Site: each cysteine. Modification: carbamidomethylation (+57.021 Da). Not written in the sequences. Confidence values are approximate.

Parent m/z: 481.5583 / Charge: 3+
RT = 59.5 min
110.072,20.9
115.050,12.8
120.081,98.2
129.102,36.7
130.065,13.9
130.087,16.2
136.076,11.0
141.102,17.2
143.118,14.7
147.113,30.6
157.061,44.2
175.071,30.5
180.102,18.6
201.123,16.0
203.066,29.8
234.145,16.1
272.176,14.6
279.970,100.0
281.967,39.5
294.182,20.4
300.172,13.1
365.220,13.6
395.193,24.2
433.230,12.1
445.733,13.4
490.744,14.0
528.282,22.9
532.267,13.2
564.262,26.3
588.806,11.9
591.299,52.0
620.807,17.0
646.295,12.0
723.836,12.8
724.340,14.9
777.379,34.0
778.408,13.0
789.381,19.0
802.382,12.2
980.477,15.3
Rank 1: SDLM[Oxidation]DSHIYAFK
How sure: secure
Formula: C64H95N15O21S | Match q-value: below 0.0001 | Measured neutral mass: 1441.653 Da | Order not fixed by the main ion series: S1-D2, S6-I8
Interpreted peaks:
110.072,20.9 <imm. H>
115.050,12.8 <?>
120.081,98.2 <imm. F>
129.102,36.7 <y1-18>
130.065,13.9 <?>
130.087,16.2 <y1-17>
136.076,11.0 <imm. Y>
141.102,17.2 <?>
143.118,14.7 <?>
147.113,30.6 <y1>
157.061,44.2 <?>
175.071,30.5 <a2>
180.102,18.6 <?>
201.123,16.0 <?>
203.066,29.8 <b2>
234.145,16.1 <?>
272.176,14.6 <?>
279.970,100.0 <?>
281.967,39.5 <?>
294.182,20.4 <y2>
300.172,13.1 <?>
365.220,13.6 <y3>
395.193,24.2 <?>
433.230,12.1 <y7^2+>
445.733,13.4 <?>
490.744,14.0 <y8^2+>
528.282,22.9 <y4>
532.267,13.2 <y9-64^2+>
564.262,26.3 <y9^2+>
588.806,11.9 <y10-64^2+>
591.299,52.0 <?>
620.807,17.0 <y10^2+>
646.295,12.0 <?>
723.836,12.8 <?>
724.340,14.9 <?>
777.379,34.0 <?>
778.408,13.0 <?>
789.381,19.0 <?>
802.382,12.2 <?>
980.477,15.3 <y8>

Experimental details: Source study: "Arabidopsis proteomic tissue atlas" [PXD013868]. The origin of the sample is Arabidopsis thaliana. Sample details: strain: Columbia-0; genotype: wild type. Digested with trypsin. Setup: Q Exactive HF, HCD.